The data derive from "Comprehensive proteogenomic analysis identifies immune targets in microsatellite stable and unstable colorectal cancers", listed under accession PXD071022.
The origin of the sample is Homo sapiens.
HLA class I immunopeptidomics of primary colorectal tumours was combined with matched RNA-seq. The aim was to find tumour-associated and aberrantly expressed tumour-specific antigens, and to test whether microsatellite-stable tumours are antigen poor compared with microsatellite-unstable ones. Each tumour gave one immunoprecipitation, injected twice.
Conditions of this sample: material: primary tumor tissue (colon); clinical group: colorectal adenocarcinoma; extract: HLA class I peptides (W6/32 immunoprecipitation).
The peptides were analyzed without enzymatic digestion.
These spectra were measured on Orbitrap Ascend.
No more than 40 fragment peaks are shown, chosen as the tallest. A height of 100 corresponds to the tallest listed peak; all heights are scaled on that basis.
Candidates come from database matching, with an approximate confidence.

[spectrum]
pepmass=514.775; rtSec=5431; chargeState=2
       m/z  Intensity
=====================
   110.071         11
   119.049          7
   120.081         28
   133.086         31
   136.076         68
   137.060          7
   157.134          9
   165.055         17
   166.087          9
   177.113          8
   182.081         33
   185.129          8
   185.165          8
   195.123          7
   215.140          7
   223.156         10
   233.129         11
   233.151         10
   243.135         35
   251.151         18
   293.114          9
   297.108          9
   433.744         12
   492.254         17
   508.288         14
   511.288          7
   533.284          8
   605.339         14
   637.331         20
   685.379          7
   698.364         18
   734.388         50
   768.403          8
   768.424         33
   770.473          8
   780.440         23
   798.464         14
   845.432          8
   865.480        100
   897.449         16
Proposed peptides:
1. YPSGIHLEL (very high)
Molecular formula: C48H73N11O14; Cleavages seen: 5 of 8; Observed mass: 1027.535 Da; Order taken from the database: S3-I5, H6-L7
Peak assignments: [(110.071, "Imm-H"), (136.076, "Imm-Y"), (233.129, "a(2)"), (243.135, "y(2)-H2O"), (492.254, "internal PSGIH"), (511.288, "y(4)"), (605.339, "internal PSGIHL"), (768.403, "b(7)"), (768.424, "y(7)"), (865.480, "y(8)"), (897.449, "b(8)")]